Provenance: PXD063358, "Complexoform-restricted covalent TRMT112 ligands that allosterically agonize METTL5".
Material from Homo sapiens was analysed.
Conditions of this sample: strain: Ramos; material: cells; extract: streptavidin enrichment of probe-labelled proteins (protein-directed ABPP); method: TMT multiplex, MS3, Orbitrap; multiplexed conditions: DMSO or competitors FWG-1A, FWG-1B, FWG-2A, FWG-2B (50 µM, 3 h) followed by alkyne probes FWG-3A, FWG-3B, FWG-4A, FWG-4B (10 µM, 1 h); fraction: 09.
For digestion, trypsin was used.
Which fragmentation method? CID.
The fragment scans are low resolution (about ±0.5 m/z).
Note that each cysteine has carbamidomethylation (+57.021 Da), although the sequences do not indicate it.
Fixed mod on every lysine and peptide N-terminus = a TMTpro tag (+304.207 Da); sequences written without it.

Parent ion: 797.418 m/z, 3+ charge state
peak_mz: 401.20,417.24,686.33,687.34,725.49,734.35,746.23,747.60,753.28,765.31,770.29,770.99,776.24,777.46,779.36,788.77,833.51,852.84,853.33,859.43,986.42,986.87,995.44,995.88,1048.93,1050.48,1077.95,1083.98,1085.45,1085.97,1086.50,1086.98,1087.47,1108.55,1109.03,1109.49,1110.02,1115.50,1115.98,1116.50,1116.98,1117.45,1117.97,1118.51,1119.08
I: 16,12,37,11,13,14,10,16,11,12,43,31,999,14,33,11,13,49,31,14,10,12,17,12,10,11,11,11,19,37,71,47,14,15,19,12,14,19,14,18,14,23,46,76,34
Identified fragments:
770.29 → b11-H2O^2
779.36 → b11^2
1118.51 → b8
Candidate sequences:
1. NGGNVLQMM[Oxidation]YEKPER | 60%
2. NGGNVLQM[Oxidation]MYEKPER | 30%
The peaks do not settle the modification site.
Protein match: Deoxycytidine kinase (DCK, P27707); Organism: Homo sapiens